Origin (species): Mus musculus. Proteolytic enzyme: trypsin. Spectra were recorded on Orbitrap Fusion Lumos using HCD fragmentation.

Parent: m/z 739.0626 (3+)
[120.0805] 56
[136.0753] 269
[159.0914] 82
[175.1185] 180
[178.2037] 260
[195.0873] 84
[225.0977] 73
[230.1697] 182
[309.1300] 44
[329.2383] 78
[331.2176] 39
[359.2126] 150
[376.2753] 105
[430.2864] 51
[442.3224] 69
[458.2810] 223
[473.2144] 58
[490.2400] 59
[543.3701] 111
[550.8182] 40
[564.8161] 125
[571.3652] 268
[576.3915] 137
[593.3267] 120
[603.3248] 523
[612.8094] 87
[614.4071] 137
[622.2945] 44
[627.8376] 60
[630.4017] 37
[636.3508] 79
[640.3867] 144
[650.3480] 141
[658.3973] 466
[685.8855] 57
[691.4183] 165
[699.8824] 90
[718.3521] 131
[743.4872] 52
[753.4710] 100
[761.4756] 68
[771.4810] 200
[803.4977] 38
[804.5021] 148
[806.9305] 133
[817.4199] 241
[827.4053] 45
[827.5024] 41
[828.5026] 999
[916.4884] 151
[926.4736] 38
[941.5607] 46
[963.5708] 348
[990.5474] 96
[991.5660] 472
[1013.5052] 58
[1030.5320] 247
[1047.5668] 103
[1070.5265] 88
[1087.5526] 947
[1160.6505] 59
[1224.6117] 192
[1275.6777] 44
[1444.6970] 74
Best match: [TMT6plex]-EVLSLGYHGNVVDLWER
Chance of being right: 0.99
Modifications: a TMT 6/10/11-plex tag on the N-terminus; Elemental formula: C98[13C]4H156N25[15N]O29; Calculated mass: 2214.1636 Da; Error: +1.1 ppm; Explained intensity: 79%; Bond coverage: 15 of 16; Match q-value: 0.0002
Annotation:
[120.0805] 56 = n/a
[136.0753] 269 = imm. Y
[159.0914] 82 = imm. W
[175.1185] 180 = y(1)
[178.2037] 260 = n/a
[195.0873] 84 = int. HG
[225.0977] 73 = n/a
[230.1697] 182 = intact tag
[309.1300] 44 = int. HGN
[329.2383] 78 = n/a
[331.2176] 39 = a(1)
[359.2126] 150 = b(1)
[376.2753] 105 = n/a
[430.2864] 51 = a(2)
[442.3224] 69 = n/a
[458.2810] 223 = b(2)
[473.2144] 58 = y(3)-NH3
[490.2400] 59 = y(3)
[543.3701] 111 = a(3)
[550.8182] 40 = n/a
[564.8161] 125 = b(8)²⁺
[571.3652] 268 = b(3)
[576.3915] 137 = n/a
[593.3267] 120 = b(9)²⁺
[603.3248] 523 = y(4)
[612.8094] 87 = y(10)²⁺
[614.4071] 137 = n/a
[622.2945] 44 = n/a
[627.8376] 60 = n/a
[630.4017] 37 = a(4)
[636.3508] 79 = n/a
[640.3867] 144 = b(4)-H2O
[650.3480] 141 = b(10)²⁺
[658.3973] 466 = b(4)
[685.8855] 57 = n/a
[691.4183] 165 = n/a
[699.8824] 90 = b(11)²⁺
[718.3521] 131 = y(5)
[743.4872] 52 = a(5)
[753.4710] 100 = b(5)-H2O
[761.4756] 68 = n/a
[771.4810] 200 = b(5)
[803.4977] 38 = n/a
[804.5021] 148 = n/a
[806.9305] 133 = b(13)²⁺
[817.4199] 241 = y(6)
[827.4053] 45 = n/a
[827.5024] 41 = n/a
[828.5026] 999 = b(6)
[916.4884] 151 = y(7)
[926.4736] 38 = n/a
[941.5607] 46 = n/a
[963.5708] 348 = a(7)
[990.5474] 96 = n/a
[991.5660] 472 = b(7)
[1013.5052] 58 = y(8)-NH3
[1030.5320] 247 = y(8)
[1047.5668] 103 = n/a
[1070.5265] 88 = y(9)-NH3
[1087.5526] 947 = y(9)
[1160.6505] 59 = n/a
[1224.6117] 192 = y(10)
[1275.6777] 44 = n/a
[1444.6970] 74 = y(12)